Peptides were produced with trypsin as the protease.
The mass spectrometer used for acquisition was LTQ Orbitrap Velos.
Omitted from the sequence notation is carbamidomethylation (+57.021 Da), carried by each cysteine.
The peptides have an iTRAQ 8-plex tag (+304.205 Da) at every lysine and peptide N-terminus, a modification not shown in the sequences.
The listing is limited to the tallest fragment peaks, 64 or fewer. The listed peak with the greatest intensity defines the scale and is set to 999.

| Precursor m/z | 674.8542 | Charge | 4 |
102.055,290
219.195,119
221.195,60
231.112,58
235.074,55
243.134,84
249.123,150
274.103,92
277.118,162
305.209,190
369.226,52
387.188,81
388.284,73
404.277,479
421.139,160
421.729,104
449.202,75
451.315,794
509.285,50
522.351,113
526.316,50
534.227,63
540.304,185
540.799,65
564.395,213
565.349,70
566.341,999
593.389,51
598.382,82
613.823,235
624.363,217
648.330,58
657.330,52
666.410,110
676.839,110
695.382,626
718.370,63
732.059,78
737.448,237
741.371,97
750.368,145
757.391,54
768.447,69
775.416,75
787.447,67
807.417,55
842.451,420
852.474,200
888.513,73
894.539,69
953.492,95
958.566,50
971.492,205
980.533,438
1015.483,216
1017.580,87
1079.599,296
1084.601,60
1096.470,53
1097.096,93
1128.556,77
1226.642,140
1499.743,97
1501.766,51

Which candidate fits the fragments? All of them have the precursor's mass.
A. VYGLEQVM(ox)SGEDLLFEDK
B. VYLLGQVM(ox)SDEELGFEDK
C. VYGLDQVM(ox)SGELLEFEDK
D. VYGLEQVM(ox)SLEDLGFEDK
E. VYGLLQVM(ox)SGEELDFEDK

Option: C; peptide: VYGLDQVM(ox)SGELLEFEDK.

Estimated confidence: 99%
Marked peaks: 102.06 -> imm(E), 235.07 -> int M(ox)S, 243.13 -> int EL, 249.12 -> int EF-CO, 274.10 -> int SGE, 277.12 -> int EF, 305.21 -> cleaved tag, 387.19 -> int SGEL, 404.28 -> b1, 421.14 -> int M(ox)SGE, 421.73 -> y4 2+, 449.20 -> int YGLD, 451.32 -> y1, 566.34 -> y2, 624.36 -> b3, 695.38 -> y3, 737.45 -> b4, 842.45 -> y4, 852.47 -> b5, 953.49 -> y5-H2O, 971.49 -> y5, 980.53 -> b6, 1079.60 -> b7, 1226.64 -> b8, 1499.74 -> b11